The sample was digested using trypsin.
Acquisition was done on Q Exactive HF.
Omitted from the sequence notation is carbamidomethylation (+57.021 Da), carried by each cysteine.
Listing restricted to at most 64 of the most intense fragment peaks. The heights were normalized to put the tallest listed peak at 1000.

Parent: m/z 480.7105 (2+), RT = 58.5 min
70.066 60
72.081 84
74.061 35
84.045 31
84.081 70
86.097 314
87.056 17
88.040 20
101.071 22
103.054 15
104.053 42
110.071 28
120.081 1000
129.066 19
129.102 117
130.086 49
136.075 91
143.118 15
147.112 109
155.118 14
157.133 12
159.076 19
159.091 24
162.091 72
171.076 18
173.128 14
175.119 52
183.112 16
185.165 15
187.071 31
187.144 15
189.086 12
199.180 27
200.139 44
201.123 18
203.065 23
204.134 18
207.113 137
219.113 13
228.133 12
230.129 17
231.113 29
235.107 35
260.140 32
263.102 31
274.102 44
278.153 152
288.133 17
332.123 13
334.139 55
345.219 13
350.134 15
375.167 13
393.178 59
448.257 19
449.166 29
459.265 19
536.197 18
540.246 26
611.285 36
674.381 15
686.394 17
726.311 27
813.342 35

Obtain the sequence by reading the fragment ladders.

Precursor record: m/z 480.7105 | charge 2+ | neutral mass 959.406 Da.

Here is the y series, read from the C-terminus and starting from water plus a proton (19.018):
y1 147.112: +128.094 = K
y2 278.153: +131.041 = M
y3 393.178: +115.025 = D
y4 540.246: +147.068 = F
y5 611.285: +71.039 = A
y6 726.311: +115.026 = D
y7 813.342: +87.031 = S
Final y -> MH+: 147.07 = F

b series (read from the N-terminus; start 1.007, a proton):
b2 235.107: +234.100 = tentatively A + Y, or F + S, or H + P, order unknown
b3 350.134: +115.027 = D

Matched to FSDAFDMK, 959.406 Da calc.

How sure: 99%
Fragment matches: Imm-F = 120.081; y2+ = 278.153; a2+ = 207.113; y1-H2O+ = 129.102; y1+ = 147.112; Imm-K-NH3 = 84.081; y3+ = 393.178; internal DAF = 334.139; y1-NH3+ = 130.086; internal SDA = 274.102; Imm-M = 104.053; y5+ = 611.285; y7+ = 813.342; b2+ = 235.107; y2-H2O+ = 260.140; internal DA = 187.071; internal FD = 263.102; internal DAFD = 449.166; y6+ = 726.311; y4+ = 540.246; internal SD = 203.065; Imm-D = 88.040; internal DA-CO = 159.076; b3+ = 350.134; b3-H2O+ = 332.123; y3-H2O+ = 375.167; internal AF = 219.113